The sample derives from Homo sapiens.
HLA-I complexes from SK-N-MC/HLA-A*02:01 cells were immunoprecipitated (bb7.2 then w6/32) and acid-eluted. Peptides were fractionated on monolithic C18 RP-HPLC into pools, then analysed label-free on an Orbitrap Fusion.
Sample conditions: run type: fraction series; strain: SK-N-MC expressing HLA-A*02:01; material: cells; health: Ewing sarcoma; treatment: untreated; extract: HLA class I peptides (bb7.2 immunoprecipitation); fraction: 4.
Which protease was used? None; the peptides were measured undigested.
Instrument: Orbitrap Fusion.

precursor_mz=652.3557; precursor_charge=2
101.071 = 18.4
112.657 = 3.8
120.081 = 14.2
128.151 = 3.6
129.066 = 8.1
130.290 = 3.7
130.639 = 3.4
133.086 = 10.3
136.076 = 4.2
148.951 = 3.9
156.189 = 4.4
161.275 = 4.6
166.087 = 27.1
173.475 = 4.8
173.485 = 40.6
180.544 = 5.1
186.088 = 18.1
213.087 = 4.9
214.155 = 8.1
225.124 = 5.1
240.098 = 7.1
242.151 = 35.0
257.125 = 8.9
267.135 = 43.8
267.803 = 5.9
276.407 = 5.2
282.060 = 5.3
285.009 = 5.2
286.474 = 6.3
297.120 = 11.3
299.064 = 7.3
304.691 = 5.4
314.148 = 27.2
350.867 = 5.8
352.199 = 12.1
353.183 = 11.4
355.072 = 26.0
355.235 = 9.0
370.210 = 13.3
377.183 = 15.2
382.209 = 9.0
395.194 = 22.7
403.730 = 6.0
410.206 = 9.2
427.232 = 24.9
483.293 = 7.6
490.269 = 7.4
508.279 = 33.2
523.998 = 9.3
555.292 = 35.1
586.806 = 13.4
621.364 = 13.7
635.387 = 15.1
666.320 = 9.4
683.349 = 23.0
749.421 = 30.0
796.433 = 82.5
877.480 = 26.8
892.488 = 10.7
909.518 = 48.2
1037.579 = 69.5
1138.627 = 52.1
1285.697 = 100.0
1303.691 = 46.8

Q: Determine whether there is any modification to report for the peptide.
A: The answer is no.

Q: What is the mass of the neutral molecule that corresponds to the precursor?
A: The calculation (m/z − 1.00728) × 2 returns 1302.697 Da.

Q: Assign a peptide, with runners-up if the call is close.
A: GQQLQQILQTF
P(correct): 0.99

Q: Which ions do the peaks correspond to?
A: Q immonium 101.071, F immonium 120.081, y1 166.087, b2 186.088, internal-QL-CO 214.155, internal-QL 242.151, internal-QQ 257.125, y2 267.135, b3-NH3 297.120, b3 314.148, internal-QIL 355.235, internal-QQL 370.210, y3-H2O 377.183, y3 395.194, b4-NH3 410.206, b4 427.232, internal-LQQI 483.293, y4-H2O 490.269, y4 508.279, b5 555.292, y5 621.364, b6-NH3 666.320, b6 683.349, y6 749.421, b7 796.433, y7 877.480, b8-NH3 892.488, b8 909.518, b9 1037.579, b10 1138.627

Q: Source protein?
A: SR-related and CTD-associated factor 4 (SCAF4, O95104), residues 198 to 208.